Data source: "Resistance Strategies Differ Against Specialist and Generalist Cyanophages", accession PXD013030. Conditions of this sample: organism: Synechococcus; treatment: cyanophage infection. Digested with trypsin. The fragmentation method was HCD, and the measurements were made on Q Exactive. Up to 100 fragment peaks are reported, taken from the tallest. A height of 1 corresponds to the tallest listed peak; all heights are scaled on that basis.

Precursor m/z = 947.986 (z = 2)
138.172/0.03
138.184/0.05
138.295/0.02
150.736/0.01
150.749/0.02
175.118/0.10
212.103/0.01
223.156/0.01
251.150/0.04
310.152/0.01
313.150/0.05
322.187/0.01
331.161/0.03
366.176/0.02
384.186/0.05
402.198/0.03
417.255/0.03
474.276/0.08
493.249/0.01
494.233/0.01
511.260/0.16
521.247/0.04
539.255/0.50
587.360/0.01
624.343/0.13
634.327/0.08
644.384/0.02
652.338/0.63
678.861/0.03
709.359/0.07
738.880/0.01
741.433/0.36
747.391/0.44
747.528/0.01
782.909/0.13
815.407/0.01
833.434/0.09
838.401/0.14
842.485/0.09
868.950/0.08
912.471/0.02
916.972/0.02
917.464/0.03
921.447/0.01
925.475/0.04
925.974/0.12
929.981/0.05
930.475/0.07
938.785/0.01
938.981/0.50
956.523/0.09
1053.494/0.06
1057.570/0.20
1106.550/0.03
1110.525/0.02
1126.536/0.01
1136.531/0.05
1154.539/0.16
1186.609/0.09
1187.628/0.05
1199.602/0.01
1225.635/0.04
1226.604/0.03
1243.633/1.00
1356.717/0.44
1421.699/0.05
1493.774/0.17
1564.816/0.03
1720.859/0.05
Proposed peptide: ASATAHIGETNTPGLGGK[Carbamidomethyl]R
Chance of being right: 75%
Measured neutral mass: 1893.957 Da
Interpreted peaks: 175.118 -> y1; 212.103 -> b3-H2O; 223.156 -> int. HI-CO; 251.150 -> int. HI; 310.152 -> int. TAH; 313.150 -> b4-H2O; 322.187 -> int. AHI; 331.161 -> b4; 384.186 -> b5-H2O; 402.198 -> b5; 417.255 -> y3; 474.276 -> y4; 511.260 -> a6; 521.247 -> b6-H2O; 539.255 -> b6; 587.360 -> y5; 624.343 -> a7; 634.327 -> b7-H2O; 644.384 -> y6; 652.338 -> b7; 678.861 -> y13 2+; 709.359 -> b8; 738.880 -> y14-NH3 2+; 741.433 -> y7; 747.391 -> y14 2+; 782.909 -> y15 2+; 833.434 -> y16 2+; 838.401 -> b9; 842.485 -> y8; 868.950 -> y17 2+; 912.471 -> y18 2+; 921.447 -> b10-H2O; 938.981 -> precursor-H2O 2+; 956.523 -> y9; 1053.494 -> b11; 1057.570 -> y10; 1126.536 -> a12; 1136.531 -> b12-H2O; 1154.539 -> b12; 1186.609 -> y11; 1226.604 -> y12-NH3; 1243.633 -> y12; 1356.717 -> y13; 1421.699 -> b15; 1493.774 -> y14; 1564.816 -> y15; 1720.859 -> b18